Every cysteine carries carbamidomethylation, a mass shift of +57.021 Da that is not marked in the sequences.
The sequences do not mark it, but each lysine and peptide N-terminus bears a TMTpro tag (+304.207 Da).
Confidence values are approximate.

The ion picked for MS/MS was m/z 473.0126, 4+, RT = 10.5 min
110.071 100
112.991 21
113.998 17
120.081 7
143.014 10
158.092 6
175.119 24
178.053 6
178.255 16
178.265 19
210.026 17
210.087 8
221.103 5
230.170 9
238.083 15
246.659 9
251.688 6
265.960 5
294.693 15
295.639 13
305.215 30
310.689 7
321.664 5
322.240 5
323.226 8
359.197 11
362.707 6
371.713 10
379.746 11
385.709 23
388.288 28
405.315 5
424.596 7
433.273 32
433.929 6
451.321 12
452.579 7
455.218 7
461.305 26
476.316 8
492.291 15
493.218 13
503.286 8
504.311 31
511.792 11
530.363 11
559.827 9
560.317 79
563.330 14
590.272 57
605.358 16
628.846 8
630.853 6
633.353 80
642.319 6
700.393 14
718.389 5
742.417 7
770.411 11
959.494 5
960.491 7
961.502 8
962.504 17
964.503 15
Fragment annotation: 175.119 (y1), 493.218 (y4), 590.272 (y5), 295.639 (y5^2), 511.792 (y6^2), 560.317 (y7^2), 628.846 (y8^2), 433.273 (b1), 504.311 (b2), 633.353 (b3), 770.411 (b4), 385.709 (b4^2), 433.929 (b6^3), 158.092 (y1-NH3), 476.316 (a2), 605.358 (a3), 742.417 (a4), 530.363 (internal PK), 110.071 (Imm-H), 305.215 (whole tag)
Peptide call: QAEHPKPSACR
Chance of being right: 99%
Mods: only the fixed ones; Chemical formula: C68[13C]14H135N21[15N]4O23S; Error: -1.1 ppm; Bonds covered: 8 of 10; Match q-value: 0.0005; Protein: Cyclin-dependent kinase inhibitor 1B (Cdkn1b, P46414); Residues: 20-30; Organism: Mus musculus; Measured neutral mass: 1888.021 Da; Order not shown by the fragments: S8-C10

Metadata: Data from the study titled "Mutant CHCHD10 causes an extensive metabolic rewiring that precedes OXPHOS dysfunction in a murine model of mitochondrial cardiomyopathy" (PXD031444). Organism: Mus musculus. Experimental condition: material: heart. Protease for the digest: trypsin. Measured on Orbitrap Fusion Lumos (HCD).